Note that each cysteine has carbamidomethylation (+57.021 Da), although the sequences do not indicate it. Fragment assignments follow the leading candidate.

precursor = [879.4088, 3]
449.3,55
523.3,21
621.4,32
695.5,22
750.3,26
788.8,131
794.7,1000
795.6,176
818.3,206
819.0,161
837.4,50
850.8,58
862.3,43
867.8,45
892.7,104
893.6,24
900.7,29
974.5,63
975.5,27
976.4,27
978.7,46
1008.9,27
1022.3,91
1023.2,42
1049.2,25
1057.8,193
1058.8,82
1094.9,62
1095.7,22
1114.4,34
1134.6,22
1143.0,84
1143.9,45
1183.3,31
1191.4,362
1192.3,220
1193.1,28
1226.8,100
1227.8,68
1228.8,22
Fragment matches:
449.3 y3 +CNR
621.4 y5 +GD
750.3 y6 +E
837.4 y7 +S
974.5 y8 +H
892.7 y16++
978.7 y18++ +GD
1022.3 y19++ +S
1057.8 y20++ +A
1114.4 y21++ +L
1143.0 y22++ +G
1191.4 y23++ +P
794.7 y23+++
1226.8 y24++ +A
818.3 y24+++
523.3 b6
695.5 b15++
900.7 b19++
1094.9 b23++
788.8 y23-H2O+++ or y23-NH3+++
975.5 y8 isotope
Call: SPAPGLASGDRPPSVSSVHSEGDCNR - high
PTMs: only the fixed ones | Elemental formula: C106H170N36O41S | Matched intensity: 70% | Cleavages seen: 14 of 25 | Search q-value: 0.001 | Source protein: Nuclear receptor corepressor 2 (NCOR2, Q9Y618) | Location: 2413-2438 | Organism: Homo sapiens | Observed mass: 2635.205 Da

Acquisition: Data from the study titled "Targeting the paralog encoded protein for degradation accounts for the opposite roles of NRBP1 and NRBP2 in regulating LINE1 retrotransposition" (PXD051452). Sample organism: Homo sapiens. The sample: strain: MCF-7; material: cells; extract: immunoprecipitate, in-gel trypsin digest. The peptides come from proteins digested with trypsin. The fragment scans are low resolution (about ±0.5 m/z).